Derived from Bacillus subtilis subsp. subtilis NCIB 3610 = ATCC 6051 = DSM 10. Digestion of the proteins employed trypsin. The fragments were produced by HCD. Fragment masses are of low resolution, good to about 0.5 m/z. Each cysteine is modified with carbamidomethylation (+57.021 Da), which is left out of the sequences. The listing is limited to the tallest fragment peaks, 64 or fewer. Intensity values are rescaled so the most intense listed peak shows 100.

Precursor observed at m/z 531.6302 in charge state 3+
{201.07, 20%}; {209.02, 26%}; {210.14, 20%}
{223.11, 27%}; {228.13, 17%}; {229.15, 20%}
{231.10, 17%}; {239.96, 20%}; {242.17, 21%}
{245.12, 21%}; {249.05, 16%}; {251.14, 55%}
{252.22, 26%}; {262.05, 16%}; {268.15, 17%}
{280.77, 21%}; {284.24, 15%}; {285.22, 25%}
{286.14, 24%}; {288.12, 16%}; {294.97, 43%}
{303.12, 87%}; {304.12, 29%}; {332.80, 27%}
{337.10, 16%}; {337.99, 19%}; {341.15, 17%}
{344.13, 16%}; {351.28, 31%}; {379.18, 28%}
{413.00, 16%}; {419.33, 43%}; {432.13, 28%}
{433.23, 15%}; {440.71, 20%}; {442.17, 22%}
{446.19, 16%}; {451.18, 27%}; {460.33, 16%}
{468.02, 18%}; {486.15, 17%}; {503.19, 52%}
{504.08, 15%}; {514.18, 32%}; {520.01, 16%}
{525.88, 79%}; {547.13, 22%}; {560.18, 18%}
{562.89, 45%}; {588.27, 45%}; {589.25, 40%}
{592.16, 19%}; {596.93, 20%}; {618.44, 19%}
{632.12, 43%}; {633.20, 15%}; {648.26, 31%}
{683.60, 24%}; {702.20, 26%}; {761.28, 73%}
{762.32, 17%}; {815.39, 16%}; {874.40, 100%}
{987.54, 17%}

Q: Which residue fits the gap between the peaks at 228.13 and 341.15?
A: They sit 113.02 apart, and that matches leucine or isoleucine (L/I) (residue mass 113.08).

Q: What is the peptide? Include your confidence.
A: QVLQHIIEEAEKR
Assignment confidence: confident, 99%
Also possible: n/a

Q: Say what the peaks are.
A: 228.13 = b2 | 303.12 = y2 | 341.15 = b3 | 351.28 = b6-H2O++ | 432.13 = y3 | 451.18 = b4-H2O | 486.15 = y4-NH3 | 503.19 = y4 | 504.08 = y4 iso1 | 525.88 = prec-H2O+++ | 562.89 = y9++ | 588.27 = b5-H2O | 632.12 = y5 | 633.20 = y5 iso1 | 683.60 = y11++ | 761.28 = y6 | 762.32 = y6 iso1 | 874.40 = y7 | 987.54 = y8

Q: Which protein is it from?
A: Uncharacterized N-acetyltransferase YsnE (ysnE, P94562), residues 90 to 102.

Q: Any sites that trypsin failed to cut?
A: The peptide has 1, after K12.